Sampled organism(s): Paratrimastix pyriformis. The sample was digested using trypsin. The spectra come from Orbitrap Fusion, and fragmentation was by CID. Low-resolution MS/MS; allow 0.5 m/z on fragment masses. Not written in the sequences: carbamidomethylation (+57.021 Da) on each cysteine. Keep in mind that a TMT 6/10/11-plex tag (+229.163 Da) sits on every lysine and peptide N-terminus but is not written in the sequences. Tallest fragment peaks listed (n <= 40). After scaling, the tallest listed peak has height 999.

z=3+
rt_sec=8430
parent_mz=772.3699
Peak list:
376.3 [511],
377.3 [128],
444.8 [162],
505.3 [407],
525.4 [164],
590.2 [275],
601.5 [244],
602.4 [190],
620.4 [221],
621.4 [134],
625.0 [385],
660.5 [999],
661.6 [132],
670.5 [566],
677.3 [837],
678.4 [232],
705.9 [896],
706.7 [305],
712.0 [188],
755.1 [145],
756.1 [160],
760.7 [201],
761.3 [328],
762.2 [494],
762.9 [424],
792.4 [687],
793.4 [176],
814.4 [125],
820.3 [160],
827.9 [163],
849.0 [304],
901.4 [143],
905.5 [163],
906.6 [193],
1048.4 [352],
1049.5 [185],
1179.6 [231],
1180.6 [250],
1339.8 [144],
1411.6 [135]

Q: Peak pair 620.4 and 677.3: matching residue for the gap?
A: The interval measures 56.9 and matches glycine (G), residue mass 57.0.

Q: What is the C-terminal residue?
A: K, lysine.

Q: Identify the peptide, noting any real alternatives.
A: QAELDDFMCALDGDEK
Confidence: 99%
Competing matches: none

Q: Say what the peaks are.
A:
  376.3 y1+
  377.3 y1+ isotope
  505.3 y2+
  590.2 b8++
  620.4 y3+
  670.5 b9++
  677.3 y4+
  678.4 y4+ isotope
  705.9 b10++
  762.2 b11++
  792.4 y5+
  793.4 y5+ isotope
  820.3 b12++
  901.4 b6+
  905.5 y6+
  1048.4 b7+
  1049.5 b7+ isotope
  1179.6 b8+
  1339.8 b9+

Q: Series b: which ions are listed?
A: b6, b7, b8, b9, b10, b11 and b12.

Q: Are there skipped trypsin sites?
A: No site was missed.

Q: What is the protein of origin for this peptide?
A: phosphopyruvate hydratase (PAPYR_1396, A0SNX4), residues 86 to 101.

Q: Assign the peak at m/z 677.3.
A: m/z 677.3 = y4+; the last 4 residues (GDEK), charge 1+.